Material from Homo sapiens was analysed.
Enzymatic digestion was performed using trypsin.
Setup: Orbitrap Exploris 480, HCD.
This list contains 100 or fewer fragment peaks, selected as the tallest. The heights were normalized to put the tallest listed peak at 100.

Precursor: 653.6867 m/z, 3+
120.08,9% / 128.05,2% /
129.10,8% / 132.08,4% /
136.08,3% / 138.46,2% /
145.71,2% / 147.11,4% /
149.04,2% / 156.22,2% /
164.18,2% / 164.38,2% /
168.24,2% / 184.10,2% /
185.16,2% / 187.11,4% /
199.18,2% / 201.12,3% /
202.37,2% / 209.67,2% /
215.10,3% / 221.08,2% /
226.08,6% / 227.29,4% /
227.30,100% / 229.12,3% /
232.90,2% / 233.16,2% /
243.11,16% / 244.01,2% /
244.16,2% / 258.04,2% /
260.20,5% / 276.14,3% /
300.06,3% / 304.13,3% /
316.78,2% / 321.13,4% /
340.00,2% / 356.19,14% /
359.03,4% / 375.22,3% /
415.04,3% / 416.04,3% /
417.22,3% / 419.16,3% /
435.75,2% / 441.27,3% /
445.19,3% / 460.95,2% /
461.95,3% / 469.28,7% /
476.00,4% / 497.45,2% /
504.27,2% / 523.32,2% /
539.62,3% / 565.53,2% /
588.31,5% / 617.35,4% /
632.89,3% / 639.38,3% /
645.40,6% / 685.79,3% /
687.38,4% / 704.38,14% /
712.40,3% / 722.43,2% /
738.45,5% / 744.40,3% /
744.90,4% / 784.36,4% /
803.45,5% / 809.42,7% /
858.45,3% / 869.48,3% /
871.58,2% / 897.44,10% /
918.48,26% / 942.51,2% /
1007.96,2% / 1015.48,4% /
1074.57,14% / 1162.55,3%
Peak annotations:
y1 +K	147.11
y2 +I	260.20
y3 +D	375.22
y4 +E	504.27
y5 +L	617.35
y6 +S	704.38
y7 +V	803.45
y8 +D	918.48
y10 +GV	1074.57
b2 +NQ	243.11
b3 +L	356.19
b4 +I	469.28
b6 +LG	639.38
b7 +V	738.45
b9 +M[Oxidation]G	942.51
y1-H2O	129.10
b2-NH3	226.08
internal GVM[Oxidation]	304.13
internal LGVM[Oxidation]	417.22
internal M[Oxidation]GVD	419.16
internal SLED	445.19
Sequence: NQLILGVM[Oxidation]GVDVSLEDIK
ID confidence: 99%
Other contenders: none found
Mods: oxidation on M8
Molecular formula: C85H147N21O29S
Monoisotopic mass: 1958.0394 Da
Matched intensity: 34%
Bonds covered: 15 of 17
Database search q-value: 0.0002
Source protein: Voltage-dependent calcium channel subunit alpha-2/delta-1 (CACNA2D1, P54289)
Location: 481-498
Protein's organism: Homo sapiens
Precursor neutral mass: 1958.038 Da
Residues whose order the peaks leave open: N1-Q2, L5-G6
Likely co-fragmented peptide: LLEMEEQAAFLVGSATPR, charge 3, m/z 654.67; its peaks: y6 588.31, y7 687.38, b9 1015.48, b10 1162.55